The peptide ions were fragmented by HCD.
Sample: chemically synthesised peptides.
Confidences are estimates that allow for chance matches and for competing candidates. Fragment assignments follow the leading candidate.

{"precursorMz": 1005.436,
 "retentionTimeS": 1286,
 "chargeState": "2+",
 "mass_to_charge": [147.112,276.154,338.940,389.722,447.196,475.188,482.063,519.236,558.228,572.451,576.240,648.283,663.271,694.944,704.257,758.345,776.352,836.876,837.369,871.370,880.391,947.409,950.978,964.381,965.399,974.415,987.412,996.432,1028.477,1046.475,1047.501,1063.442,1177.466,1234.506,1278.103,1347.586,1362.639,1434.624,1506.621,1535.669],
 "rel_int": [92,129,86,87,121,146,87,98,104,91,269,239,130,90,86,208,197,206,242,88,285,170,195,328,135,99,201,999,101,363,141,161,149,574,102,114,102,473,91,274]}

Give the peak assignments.
| m/z | ion |
|---|---|
| 147.112 | y1 +K |
| 276.154 | y2 +E |
| 519.236 | y4 +NE |
| 648.283 | y5 +E |
| 964.381 | y8 +SND |
| 1063.442 | y9 +V |
| 1177.466 | y10 +N |
| 1234.506 | y11 +G |
| 1347.586 | y12 +L |
| 1434.624 | y13 +S |
| 1535.669 | y14 +T |
| 836.876 | y15(2+) +H |
| 880.391 | y16(2+) +S |
| 475.188 | b4 |
| 576.240 | b5 +T |
| 663.271 | b6 +S |
| 776.352 | b7 +L |
| 947.409 | b9 +GN |
| 1046.475 | b10 +V |
| 871.370 | y16-H2O(2+) |
| 558.228 | b5-H2O |
| 758.345 | b7-H2O |
| 1028.477 | b10-H2O |
| 447.196 | a4 |
| 996.432 | precursor-H2O(2+) |

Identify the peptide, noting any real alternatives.
YSSHTSLGNVSNDENEEK [confident, 99%]

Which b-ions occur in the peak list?
b4, b5, b6, b7, b9 and b10.

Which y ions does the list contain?
y1, y2, y4, y5, y8, y9, y10, y11, y12, y13, y14, y15 and y16.

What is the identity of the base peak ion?
m/z 996.432 is due to precursor-H2O(2+), that is, the whole peptide after loss of water.

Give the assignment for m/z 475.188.
The peak at m/z 475.188 comes from b4, that is, the first 4 residues (YSSH), charge 1+.